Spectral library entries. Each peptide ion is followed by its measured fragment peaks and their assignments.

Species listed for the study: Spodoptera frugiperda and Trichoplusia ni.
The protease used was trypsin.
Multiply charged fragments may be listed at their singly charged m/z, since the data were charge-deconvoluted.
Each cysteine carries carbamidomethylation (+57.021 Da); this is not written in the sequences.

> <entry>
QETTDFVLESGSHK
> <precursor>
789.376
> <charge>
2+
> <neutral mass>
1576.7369
757.3821	100 "y_7"
1320.6461	56 "y_12"
1003.5218	54 "y_9"
515.2573	47 "y_5"
558.2078	36 "b_5-17"
780.8730	35 "precursor-17^2"
258.1087	32 "b_2"
644.2977	31 "y_6"
856.4539	30 "y_8"
1118.5469	26 "y_10"
425.1673	25
284.1727	14 "y_2"
230.1144	14 "a_2"
540.1945	13
1220.5552	13
780.3791	13 "precursor-18^2"
1219.6072	13 "y_11"
240.0984	12 "b_2-18"
407.1530	10
557.2266	10 "b_5-18"
342.1291	10 "b_3-17"
212.1032	9
804.3431	9 "b_7-17"
771.8654	9
1580.5272	9
1131.7950	9
241.0813	9 "b_2-17"
1302.6079	8
629.2885	8
371.1982	8
129.1024	8 "y_1-18"
1033.9811	8
606.7957	8
611.2842	8
213.0843	7
1119.5321	7
266.1647	6
144.0071	6
181.7552	6
136.0768	6
138.1141	5
123.3024	5
121.1338	5
Confidence: 99%

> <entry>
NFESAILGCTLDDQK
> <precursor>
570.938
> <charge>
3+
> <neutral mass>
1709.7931
936.4058	100 "y_8"
719.3533	84 "y_6"
505.2294	47 "y_4"
234.1241	45 "a_2"
178.2358	40
549.2300	35 "b_5"
618.3115	34 "y_5"
531.2220	34 "b_5-18"
258.1455	32 "y_2-17"
262.1194	32 "b_2"
662.3164	27 "b_6"
275.1718	16 "y_2"
133.0427	14 "imm C(cam)"
120.0804	14 "imm F"
1050.4996	13
390.1975	12 "y_3"
645.2935	12 "b_6-17"
1049.4855	12 "y_9"
876.4466	11
989.5259	11
1558.3049	10
880.3926	10
1103.5715	10
147.1128	9 "y_1"
435.1972	9
217.0996	9
244.1649	8
234.1000	7
129.1025	7 "y_1-18"
229.1196	7 "internal LD"
143.6776	6
Confidence: 99%

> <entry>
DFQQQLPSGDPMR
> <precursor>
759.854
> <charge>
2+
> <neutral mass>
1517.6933
403.2133	100 "y_3"
1552.8817	57
872.4290	53 "y_8"
1000.4902	41 "y_9"
1128.5518	33 "y_10"
235.1082	31 "a_2"
299.0601	26
217.0815	25
257.1247	20 "internal QQ"
240.0984	17
1356.7555	17
368.1566	16
742.3438	16 "b_6-18"
263.1027	16 "b_2"
359.0274	14
391.1625	13 "b_3"
1285.7264	13
519.2220	12 "b_4"
647.2828	12 "b_5"
175.1200	11 "y_1"
1113.6681	11
812.5156	10
1111.5216	10 "y_10-17"
983.4753	9 "b_9-18"
281.0525	9
416.0382	9
189.0871	9
678.8854	9
858.4765	9
169.1336	8
499.3372	8
662.2922	7 "y_6"
120.0807	7 "imm F"
280.1299	7
239.1151	6
355.0690	6
316.1509	6
386.1906	6 "y_3-17"
1455.8413	6
982.5049	6
357.1827	6
201.1234	6
385.1833	5 "internal QQQ"
415.0376	5
630.2538	5 "b_5-17"
925.5848	5
178.2108	4
429.0868	4
136.0756	3
239.0919	3
197.1288	3
351.1315	3
486.2231	3
1026.6412	3
909.0046	3
367.1707	3
468.2107	3
146.0929	3
276.1339	3 "internal FQ"
619.8001	3 "y_11-18^2"
874.4120	3
231.1143	3
728.4210	3
502.1994	3 "b_4-17"
Confidence: 99%